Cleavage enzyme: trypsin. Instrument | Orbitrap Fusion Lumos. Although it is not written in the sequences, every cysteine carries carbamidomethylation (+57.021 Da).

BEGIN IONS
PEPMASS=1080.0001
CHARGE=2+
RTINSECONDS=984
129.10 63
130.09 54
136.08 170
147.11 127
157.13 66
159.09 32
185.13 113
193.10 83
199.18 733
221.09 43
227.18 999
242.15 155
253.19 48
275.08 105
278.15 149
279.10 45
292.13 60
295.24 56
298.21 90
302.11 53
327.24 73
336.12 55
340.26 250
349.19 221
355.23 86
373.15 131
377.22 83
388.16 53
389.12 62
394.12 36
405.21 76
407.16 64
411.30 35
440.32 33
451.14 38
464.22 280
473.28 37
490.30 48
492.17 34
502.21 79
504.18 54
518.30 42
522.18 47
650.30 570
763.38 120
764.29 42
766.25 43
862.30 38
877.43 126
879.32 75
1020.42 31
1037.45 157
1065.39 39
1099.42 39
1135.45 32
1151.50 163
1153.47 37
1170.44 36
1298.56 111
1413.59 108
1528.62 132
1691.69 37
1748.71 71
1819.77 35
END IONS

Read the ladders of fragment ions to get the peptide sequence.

Precursor at m/z 1080.0001 and 2+, hence neutral mass 2157.986 Da.

y ions read from the C-terminal end; the starting point is water plus a proton (19.018):
y1 147.11: +128.09 = K
y2 278.15: +131.04 = M
y3 349.19: +71.04 = A
y4 464.22: +115.03 = D
y5 650.30: +186.08 = W
y6 763.38: +113.08 = L/I
y7 877.43: +114.05 = N
y8 1037.45: +160.02 = C(+57.02)
y9 1151.50: +114.05 = N
y10 1298.56: +147.06 = F
y11 1413.59: +115.03 = D
y12 1528.62: +115.03 = D
y13 1691.69: +163.07 = Y
y14 1748.71: +57.02 = G
Difference between MH+ and the last y ion: 410.28 = an open gap

The b ions, taken from the N-terminus, build up from a proton (1.007):
b2 227.18: +226.17 = a gap consistent with L/I + L/I
b3 340.26: +113.08 = L/I
b4 411.30: +71.04 = A

These singly charged ions give only part of the sequence: (226.17 Da)LAGYDDFNCNLWDAMK. Leu and Ile weigh the same, so both are written L.

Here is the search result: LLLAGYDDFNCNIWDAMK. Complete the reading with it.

LL weighs 226.168, for the gap of 226.17.
Its calculated mass is 2157.986 Da, and the precursor gives 2157.986.

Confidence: secure, 99%
Peak labels: 227.18 is b_2, 199.18 is a_2, 650.30 is y_5, 464.22 is y_4, 340.26 is b_3, 349.19 is y_3, 136.08 is imm Y, 1151.50 is y_9, 1037.45 is y_8, 242.15 is LAG internal, 278.15 is y_2, 1528.62 is y_12, 373.15 is WDA internal, 147.11 is y_1, 877.43 is y_7, 763.38 is y_6, 185.13 is LA internal, 1298.56 is y_10, 1413.59 is y_11, 275.08 is NC internal, 298.21 is LLA internal, 355.23 is LLAG internal, 193.10 is GY-28 internal, 502.21 is NCNI internal, 405.21 is LAGY internal, 1748.71 is y_14, 157.13 is LA-28 internal, 407.16 is AGYD internal, 129.10 is y_1-18, 292.13 is AGY internal, 336.12 is GYD internal, 130.09 is y_1-17, 388.16 is CNI internal, 302.11 is WD internal, 279.10 is YD internal, 221.09 is GY internal, 451.14 is GYDD internal, 1691.69 is y_13, 394.12 is YDD internal, 411.30 is b_4, 492.17 is DDFN internal, 159.09 is imm W, 1020.42 is y_8-17